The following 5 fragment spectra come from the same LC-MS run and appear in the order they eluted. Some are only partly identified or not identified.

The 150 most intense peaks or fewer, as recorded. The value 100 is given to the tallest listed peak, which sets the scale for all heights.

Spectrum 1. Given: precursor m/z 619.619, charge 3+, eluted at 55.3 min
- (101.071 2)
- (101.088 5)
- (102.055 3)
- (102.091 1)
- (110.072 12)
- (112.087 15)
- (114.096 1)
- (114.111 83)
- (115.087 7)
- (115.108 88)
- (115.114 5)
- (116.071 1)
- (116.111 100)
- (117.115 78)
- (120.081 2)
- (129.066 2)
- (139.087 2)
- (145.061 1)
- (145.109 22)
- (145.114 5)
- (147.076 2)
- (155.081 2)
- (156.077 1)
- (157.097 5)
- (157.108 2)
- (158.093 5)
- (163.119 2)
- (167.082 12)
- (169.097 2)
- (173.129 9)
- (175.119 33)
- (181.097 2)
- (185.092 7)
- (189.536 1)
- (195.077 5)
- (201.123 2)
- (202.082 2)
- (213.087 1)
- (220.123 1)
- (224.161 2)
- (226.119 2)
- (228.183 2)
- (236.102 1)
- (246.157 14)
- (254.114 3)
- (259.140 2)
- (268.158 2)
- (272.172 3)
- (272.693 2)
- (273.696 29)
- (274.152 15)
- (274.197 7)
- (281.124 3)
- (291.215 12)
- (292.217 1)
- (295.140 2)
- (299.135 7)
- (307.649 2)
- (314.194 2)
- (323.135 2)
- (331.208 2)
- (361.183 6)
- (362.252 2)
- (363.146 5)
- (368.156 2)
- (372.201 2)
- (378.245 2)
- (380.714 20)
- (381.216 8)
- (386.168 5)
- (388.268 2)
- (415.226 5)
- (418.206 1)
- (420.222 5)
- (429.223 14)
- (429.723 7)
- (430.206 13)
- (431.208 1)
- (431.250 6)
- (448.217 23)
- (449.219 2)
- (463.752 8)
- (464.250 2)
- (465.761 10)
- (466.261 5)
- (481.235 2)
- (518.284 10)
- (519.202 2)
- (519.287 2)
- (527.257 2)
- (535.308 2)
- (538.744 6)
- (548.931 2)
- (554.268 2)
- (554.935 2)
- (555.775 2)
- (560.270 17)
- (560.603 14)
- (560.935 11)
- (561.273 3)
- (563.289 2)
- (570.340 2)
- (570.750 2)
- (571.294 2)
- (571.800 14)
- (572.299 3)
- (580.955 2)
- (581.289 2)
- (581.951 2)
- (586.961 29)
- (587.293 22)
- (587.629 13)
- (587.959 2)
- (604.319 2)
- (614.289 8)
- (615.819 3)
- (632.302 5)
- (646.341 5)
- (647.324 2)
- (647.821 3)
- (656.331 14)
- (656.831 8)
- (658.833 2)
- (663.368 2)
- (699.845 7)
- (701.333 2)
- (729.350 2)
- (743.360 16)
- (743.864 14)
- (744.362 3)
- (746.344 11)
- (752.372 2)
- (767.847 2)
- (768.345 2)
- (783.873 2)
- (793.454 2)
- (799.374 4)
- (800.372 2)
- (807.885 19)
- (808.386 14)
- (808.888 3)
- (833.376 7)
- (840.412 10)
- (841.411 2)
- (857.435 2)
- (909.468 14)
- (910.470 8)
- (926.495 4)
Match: (itraq4)-ESSPSNSPS(ph)PQGFRR (99%)
Labelled peaks: 101.071 (immonium Q), 102.055 (immonium E), 112.087 (immonium R-NH3), 114.111 (reporter ion), 115.108 (reporter ion), 115.114 (reporter ion), 116.111 (reporter ion), 117.115 (reporter ion), 120.081 (immonium F), 145.109 (cleaved tag), 157.097 (internal-SP-CO), 157.108 (y1-H2O), 158.093 (y1-NH3), 167.082 (internal-SP-H2O), 175.119 (y1), 185.092 (internal-SP), 202.082 (internal-SN), 226.119 (internal-PQ), 246.157 (a1), 268.158 (y4++), 274.152 (b1), 281.124 (internal-PSN-H2O), 299.135 (internal-PSN), 314.194 (y2-NH3), 361.183 (b2), 372.201 (y6-NH3++), 380.714 (y6++), 381.216 (y6++ 13C), 386.168 (internal-SPSN), 415.226 (y7-H3PO4++), 420.222 (a3), 430.206 (b3-H2O), 431.208 (b3-H2O 13C), 448.217 (b3), 449.219 (b3 13C), 463.752 (y8-H3PO4++), 464.250 (y8-H3PO4++ 13C), 518.284 (y4-NH3), 519.287 (y4-NH3 13C), 527.257 (b4-H2O), 535.308 (y4), 586.961 (precursor-H3PO4+++), 587.293 (precursor-H3PO4+++ 13C), 587.629 (precursor-H3PO4+++ 13C2), 587.959 (precursor-H3PO4+++ 13C3), 614.289 (b5-H2O), 632.302 (b5), 646.341 (y5-NH3), 656.331 (y12-H3PO4++), 656.831 (y12-H3PO4++ 13C), 663.368 (y5), 699.845 (y13-H3PO4++), 743.360 (y14-H3PO4++), 743.864 (y14-H3PO4++ 13C), 744.362 (y14-H3PO4++ 13C2), 746.344 (b6), 833.376 (b7), 926.495 (y8-H3PO4)

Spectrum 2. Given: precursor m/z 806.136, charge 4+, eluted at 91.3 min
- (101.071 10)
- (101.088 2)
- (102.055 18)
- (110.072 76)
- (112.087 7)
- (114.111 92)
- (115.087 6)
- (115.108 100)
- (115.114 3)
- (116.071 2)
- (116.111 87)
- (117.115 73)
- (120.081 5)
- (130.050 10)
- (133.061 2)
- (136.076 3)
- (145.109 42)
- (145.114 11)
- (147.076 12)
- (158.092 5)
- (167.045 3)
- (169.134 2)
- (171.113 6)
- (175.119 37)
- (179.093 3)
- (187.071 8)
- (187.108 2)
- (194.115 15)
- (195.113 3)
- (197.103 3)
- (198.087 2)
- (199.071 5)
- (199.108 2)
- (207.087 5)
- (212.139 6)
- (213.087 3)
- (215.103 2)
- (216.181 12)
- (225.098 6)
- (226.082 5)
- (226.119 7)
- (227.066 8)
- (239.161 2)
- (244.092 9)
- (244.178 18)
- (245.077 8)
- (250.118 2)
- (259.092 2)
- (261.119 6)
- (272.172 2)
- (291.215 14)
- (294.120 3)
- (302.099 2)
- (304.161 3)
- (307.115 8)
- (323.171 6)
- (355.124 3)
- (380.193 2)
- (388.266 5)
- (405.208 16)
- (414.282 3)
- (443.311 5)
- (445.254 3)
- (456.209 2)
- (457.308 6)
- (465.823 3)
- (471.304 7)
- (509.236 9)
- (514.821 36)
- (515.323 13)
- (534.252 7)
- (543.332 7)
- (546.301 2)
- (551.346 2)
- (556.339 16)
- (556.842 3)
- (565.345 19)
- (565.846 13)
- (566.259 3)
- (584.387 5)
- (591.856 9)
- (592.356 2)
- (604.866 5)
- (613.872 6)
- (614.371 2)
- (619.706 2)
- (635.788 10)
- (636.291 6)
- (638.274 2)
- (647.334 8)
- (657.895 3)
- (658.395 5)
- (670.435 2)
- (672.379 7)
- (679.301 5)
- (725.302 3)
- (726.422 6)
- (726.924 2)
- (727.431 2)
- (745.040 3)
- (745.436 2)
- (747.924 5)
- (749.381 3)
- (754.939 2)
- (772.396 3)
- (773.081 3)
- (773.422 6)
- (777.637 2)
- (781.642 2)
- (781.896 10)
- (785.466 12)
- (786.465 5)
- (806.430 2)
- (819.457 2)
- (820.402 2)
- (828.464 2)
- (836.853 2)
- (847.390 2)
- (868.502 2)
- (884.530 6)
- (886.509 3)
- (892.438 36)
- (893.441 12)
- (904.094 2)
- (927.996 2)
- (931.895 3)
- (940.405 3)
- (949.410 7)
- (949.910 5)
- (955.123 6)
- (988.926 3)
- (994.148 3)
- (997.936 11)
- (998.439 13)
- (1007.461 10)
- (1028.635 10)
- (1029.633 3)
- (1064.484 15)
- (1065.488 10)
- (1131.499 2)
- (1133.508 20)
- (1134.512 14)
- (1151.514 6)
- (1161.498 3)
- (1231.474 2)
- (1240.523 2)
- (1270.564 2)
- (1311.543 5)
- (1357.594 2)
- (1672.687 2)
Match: (itraq4)-VLGGLGK(itraq4)DTPPQGEESHS(ph)GDGSTLETER (80%); alternatively (itraq4)-VLGGLGK(itraq4)DTPPQGEES(ph)HSGDGSTLETER (15%)
Labelled peaks (top candidate): 101.071 (immonium Q), 102.055 (immonium E), 110.072 (immonium H), 112.087 (immonium R-NH3), 114.111 (reporter ion), 115.108 (reporter ion), 115.114 (reporter ion), 116.111 (reporter ion), 117.115 (reporter ion), 145.109 (cleaved tag), 158.092 (y1-NH3), 171.113 (internal-LG), 175.119 (y1), 187.071 (internal-GE), 195.113 (internal-PP), 197.103 (internal-SH-CO), 199.108 (internal-TP), 207.087 (internal-SH-H2O), 216.181 (a1), 225.098 (internal-SH), 226.119 (internal-PQ), 244.178 (b1), 259.092 (internal-EE), 304.161 (y2), 323.171 (internal-PPQ), 380.193 (internal-PPQG), 405.208 (y3), 414.282 (b3), 443.311 (a4), 445.254 (internal-GK(itraq4)D), 457.308 (b7++), 471.304 (b4), 509.236 (internal-PPQGE), 514.821 (b8++), 515.323 (b8++ 13C), 534.252 (y4), 546.301 (internal-GK(itraq4)DT), 556.339 (b9-H2O++), 556.842 (b9-H2O++ 13C), 565.345 (b9++), 565.846 (b9++ 13C), 584.387 (b5), 604.866 (b10-H2O++), 613.872 (b10++), 614.371 (b10++ 13C), 635.788 (y12-H3PO4++), 636.291 (y12-H3PO4++ 13C), 638.274 (internal-PPQGEE), 647.334 (y5), 679.301 (y13-H3PO4++), 726.422 (b12++), 726.924 (b12++ 13C), 727.431 (b12++ 13C2), 754.939 (b13++), 781.642 (precursor-H3PO4++++), 819.457 (b14++), 836.853 (y16-H3PO4++), 892.438 (y8), 893.441 (y8 13C), 949.410 (y18-H3PO4++), 949.910 (y18-H3PO4++ 13C), 997.936 (y19-H3PO4++), 998.439 (y19-H3PO4++ 13C), 1007.461 (y9), 1028.635 (b8), 1029.633 (b8 13C), 1064.484 (y10), 1065.488 (y10 13C), 1133.508 (y11-H3PO4), 1134.512 (y11-H3PO4 13C), 1231.474 (y11), 1270.564 (y12-H3PO4), 1357.594 (y13-H3PO4)

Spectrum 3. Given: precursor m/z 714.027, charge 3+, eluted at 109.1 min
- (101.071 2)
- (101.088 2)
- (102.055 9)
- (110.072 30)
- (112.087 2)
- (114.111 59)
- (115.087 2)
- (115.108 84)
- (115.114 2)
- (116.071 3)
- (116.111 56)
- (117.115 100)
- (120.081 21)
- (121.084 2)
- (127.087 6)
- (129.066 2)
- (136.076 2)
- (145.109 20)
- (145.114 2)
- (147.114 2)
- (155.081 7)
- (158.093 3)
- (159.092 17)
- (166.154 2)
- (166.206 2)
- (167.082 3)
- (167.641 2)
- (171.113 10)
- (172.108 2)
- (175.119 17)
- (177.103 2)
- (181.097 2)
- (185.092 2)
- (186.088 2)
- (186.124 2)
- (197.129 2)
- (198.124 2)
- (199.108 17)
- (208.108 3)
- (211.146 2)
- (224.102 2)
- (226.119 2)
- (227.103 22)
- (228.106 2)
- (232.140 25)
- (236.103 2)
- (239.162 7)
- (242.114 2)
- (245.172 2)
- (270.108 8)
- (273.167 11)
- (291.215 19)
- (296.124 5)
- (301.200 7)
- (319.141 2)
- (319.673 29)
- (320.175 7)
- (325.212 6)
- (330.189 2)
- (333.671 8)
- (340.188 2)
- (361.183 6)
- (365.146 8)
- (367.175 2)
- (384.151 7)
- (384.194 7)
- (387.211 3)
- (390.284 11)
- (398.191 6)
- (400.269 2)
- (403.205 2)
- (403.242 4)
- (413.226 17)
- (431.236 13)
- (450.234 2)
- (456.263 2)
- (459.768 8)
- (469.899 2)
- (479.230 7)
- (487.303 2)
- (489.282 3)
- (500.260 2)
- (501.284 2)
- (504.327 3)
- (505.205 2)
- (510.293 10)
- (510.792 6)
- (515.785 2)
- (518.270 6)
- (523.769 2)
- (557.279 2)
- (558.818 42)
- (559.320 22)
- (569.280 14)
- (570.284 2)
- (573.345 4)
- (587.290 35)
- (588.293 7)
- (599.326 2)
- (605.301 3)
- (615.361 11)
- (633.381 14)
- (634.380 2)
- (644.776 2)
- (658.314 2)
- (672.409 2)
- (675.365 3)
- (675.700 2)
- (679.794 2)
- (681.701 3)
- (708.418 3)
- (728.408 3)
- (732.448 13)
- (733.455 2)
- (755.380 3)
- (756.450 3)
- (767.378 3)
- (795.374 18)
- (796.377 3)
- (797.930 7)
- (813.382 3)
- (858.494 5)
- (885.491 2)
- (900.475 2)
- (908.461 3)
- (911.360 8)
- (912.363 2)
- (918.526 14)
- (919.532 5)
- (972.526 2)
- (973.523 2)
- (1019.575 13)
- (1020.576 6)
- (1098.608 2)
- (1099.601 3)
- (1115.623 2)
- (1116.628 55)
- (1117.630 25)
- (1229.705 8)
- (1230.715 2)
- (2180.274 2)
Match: (itraq4)-QGTSS(ph)PELPTWVK(itraq4)EGR (98%)
Labelled peaks: 101.071 (immonium Q), 102.055 (immonium E), 112.087 (immonium R-NH3), 114.111 (reporter ion), 115.108 (reporter ion), 115.114 (reporter ion), 116.111 (reporter ion), 117.115 (reporter ion), 145.109 (cleaved tag), 158.093 (y1-NH3), 159.092 (immonium W), 171.113 (internal-PT-CO), 175.119 (y1), 181.097 (y3++), 199.108 (internal-PT), 211.146 (internal-LP), 227.103 (internal-PE), 228.106 (internal-PE 13C), 232.140 (y2), 245.172 (a1), 273.167 (b1), 330.189 (b2), 340.188 (internal-PEL), 361.183 (y3), 403.242 (a3), 413.226 (b3-H2O), 431.236 (b3), 459.768 (y6++), 500.260 (b4-H2O), 501.284 (y7-H2O++), 510.293 (y7++), 510.792 (y7++ 13C), 518.270 (b4), 558.818 (y8++), 559.320 (y8++ 13C), 587.290 (b5-H3PO4), 588.293 (b5-H3PO4 13C), 615.361 (y9++), 633.381 (y4), 634.380 (y4 13C), 728.408 (y11++), 732.448 (y5), 733.455 (y5 13C), 756.450 (internal-PTWVK(itraq4)), 813.382 (b7-H3PO4), 885.491 (internal-PTWVK(itraq4)E), 911.360 (b7), 912.363 (b7 13C), 918.526 (y6), 919.532 (y6 13C), 1019.575 (y7), 1020.576 (y7 13C), 1098.608 (y8-H2O), 1099.601 (y8-NH3), 1116.628 (y8), 1117.630 (y8 13C), 1229.705 (y9), 1230.715 (y9 13C)

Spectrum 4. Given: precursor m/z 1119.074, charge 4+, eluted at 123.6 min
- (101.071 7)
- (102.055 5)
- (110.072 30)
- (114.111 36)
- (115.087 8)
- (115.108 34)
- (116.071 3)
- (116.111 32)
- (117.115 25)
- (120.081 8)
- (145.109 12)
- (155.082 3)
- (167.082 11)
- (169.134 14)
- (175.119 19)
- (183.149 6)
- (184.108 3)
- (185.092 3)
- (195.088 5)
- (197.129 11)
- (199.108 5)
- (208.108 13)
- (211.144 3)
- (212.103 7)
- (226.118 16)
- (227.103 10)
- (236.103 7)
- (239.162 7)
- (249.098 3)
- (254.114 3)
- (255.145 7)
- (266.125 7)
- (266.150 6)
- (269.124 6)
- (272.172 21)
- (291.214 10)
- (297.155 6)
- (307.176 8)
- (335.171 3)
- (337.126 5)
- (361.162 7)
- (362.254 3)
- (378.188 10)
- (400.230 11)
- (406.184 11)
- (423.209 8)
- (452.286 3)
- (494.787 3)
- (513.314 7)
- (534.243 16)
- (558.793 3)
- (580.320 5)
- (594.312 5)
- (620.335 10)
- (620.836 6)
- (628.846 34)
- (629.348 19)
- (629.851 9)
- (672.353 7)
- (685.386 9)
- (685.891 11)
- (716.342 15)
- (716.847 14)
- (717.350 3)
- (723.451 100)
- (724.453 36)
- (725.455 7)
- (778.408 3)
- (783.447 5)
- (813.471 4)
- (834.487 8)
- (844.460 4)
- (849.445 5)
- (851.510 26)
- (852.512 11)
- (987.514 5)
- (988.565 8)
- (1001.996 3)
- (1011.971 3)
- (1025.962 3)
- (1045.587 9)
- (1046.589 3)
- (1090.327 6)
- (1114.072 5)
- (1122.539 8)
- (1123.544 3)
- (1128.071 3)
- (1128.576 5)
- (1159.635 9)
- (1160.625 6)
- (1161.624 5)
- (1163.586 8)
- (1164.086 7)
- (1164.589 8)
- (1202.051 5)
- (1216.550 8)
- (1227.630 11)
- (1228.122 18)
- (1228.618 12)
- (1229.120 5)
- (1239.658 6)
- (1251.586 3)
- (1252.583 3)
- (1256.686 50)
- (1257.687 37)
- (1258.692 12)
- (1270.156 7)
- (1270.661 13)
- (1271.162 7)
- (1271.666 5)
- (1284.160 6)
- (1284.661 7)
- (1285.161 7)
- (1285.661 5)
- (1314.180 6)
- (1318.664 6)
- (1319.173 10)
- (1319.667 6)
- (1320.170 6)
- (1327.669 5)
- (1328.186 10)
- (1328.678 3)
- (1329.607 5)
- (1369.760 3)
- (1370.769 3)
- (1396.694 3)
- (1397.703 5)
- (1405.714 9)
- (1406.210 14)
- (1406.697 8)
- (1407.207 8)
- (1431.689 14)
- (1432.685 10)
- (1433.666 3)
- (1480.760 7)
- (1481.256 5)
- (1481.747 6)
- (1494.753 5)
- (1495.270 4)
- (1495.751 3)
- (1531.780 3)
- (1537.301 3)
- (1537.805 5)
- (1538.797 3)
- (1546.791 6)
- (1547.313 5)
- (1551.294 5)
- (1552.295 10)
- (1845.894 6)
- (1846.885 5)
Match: (itraq4)-RLAAQESSEAEDVTVDRGPVAQLSSS(ph)PVLPNGHQPLLQPR (75%); alternatively (itraq4)-RLAAQESSEAEDVTVDRGPVAQLSS(ph)SPVLPNGHQPLLQPR (15%); alternatively (itraq4)-RLAAQESSEAEDVTVDRGPVAQLS(ph)SSPVLPNGHQPLLQPR (10%)
Labelled peaks (top candidate): 101.071 (immonium Q), 102.055 (immonium E), 110.072 (immonium H), 114.111 (reporter ion), 115.108 (reporter ion), 116.111 (reporter ion), 117.115 (reporter ion), 145.109 (cleaved tag), 155.082 (internal-GP), 169.134 (internal-PV-CO), 175.119 (y1), 183.149 (internal-LP-CO), 184.108 (internal-PN-CO), 195.088 (internal-GH), 197.129 (internal-PV), 211.144 (internal-LP), 212.103 (internal-PN), 226.118 (internal-QP), 255.145 (y2-NH3), 266.125 (internal-HQ), 269.124 (internal-PNG), 272.172 (y2), 400.230 (y3), 406.184 (internal-PNGH), 452.286 (internal-QPLL), 494.787 (y8++), 513.314 (y4), 534.243 (internal-PNGHQ), 558.793 (b9++), 580.320 (y10++), 594.312 (b10++), 620.335 (y11-NH3++), 620.836 (y11-NH3++ 13C), 628.846 (y11++), 629.348 (y11++ 13C), 629.851 (y11++ 13C2), 685.386 (y12++), 685.891 (y12++ 13C), 716.342 (b12++), 716.847 (b12++ 13C), 717.350 (b12++ 13C2), 723.451 (y6), 724.453 (y6 13C), 725.455 (y6 13C2), 783.447 (y14++), 813.471 (b6), 834.487 (y7-NH3), 851.510 (y7), 852.512 (y7 13C), 988.565 (y8), 1001.996 (y18-NH3++), 1045.587 (y9), 1046.589 (y9 13C), 1128.071 (b20++), 1128.576 (b20++ 13C), 1159.635 (y10), 1163.586 (b21++), 1164.086 (b21++ 13C), 1164.589 (b21++ 13C2), 1227.630 (b22++), 1228.122 (b22++ 13C), 1228.618 (b22++ 13C2), 1229.120 (b22++ 13C3), 1239.658 (y11-NH3), 1256.686 (y11), 1257.687 (y11 13C), 1258.692 (y11 13C2), 1284.160 (b23++), 1284.661 (b23++ 13C), 1285.161 (b23++ 13C2), 1285.661 (b23++ 13C3), 1318.664 (b24-H2O++), 1319.173 (b24-NH3++), 1319.667 (b24-NH3++ 13C), 1320.170 (b24-NH3++ 13C2), 1327.669 (b24++), 1369.760 (y12), 1370.769 (y12 13C), 1405.714 (b26-H3PO4++), 1406.210 (b26-H3PO4++ 13C), 1431.689 (b12), 1432.685 (b12 13C), 1845.894 (b16), 1846.885 (b16 13C)

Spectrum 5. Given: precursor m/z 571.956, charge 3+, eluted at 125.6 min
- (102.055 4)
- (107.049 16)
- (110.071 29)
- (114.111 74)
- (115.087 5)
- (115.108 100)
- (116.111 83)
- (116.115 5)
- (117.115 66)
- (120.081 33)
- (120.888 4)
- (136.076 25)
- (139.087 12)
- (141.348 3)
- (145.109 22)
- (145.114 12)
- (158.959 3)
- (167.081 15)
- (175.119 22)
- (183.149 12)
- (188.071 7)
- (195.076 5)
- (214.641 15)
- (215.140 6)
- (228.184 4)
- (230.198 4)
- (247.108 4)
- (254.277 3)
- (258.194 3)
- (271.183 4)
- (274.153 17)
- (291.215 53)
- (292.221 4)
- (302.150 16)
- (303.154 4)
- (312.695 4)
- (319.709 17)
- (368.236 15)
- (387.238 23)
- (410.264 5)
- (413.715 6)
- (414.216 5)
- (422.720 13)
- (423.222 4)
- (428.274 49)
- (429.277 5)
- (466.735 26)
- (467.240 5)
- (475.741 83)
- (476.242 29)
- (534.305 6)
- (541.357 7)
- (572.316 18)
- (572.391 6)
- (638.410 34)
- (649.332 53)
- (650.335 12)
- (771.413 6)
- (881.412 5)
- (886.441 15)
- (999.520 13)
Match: (itraq4)-ELFDYS(ph)PPLHK(itraq4) (98%)
Labelled peaks: 102.055 (immonium E), 110.071 (immonium H), 114.111 (reporter ion), 115.108 (reporter ion), 116.111 (reporter ion), 116.115 (reporter ion), 117.115 (reporter ion), 120.081 (immonium F), 136.076 (immonium Y), 145.109 (cleaved tag), 214.641 (y2++), 271.183 (y3++), 274.153 (b1), 291.215 (y1), 292.221 (y1 13C), 319.709 (y4++), 368.236 (y5++), 387.238 (b2), 410.264 (y2-H2O), 428.274 (y2), 429.277 (y2 13C), 534.305 (b3), 541.357 (y3), 638.410 (y4), 649.332 (b4), 650.335 (b4 13C), 881.412 (b6-H3PO4)

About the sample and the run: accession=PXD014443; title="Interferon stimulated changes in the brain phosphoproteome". Species sampled: Mus musculus. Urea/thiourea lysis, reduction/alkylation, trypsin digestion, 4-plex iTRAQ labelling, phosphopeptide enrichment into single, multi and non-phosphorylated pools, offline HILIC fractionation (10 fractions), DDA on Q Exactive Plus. Conditions of this sample: material: primary astrocytes; extract: singly phosphorylated peptides; fraction: 2. Proteins were digested with trypsin.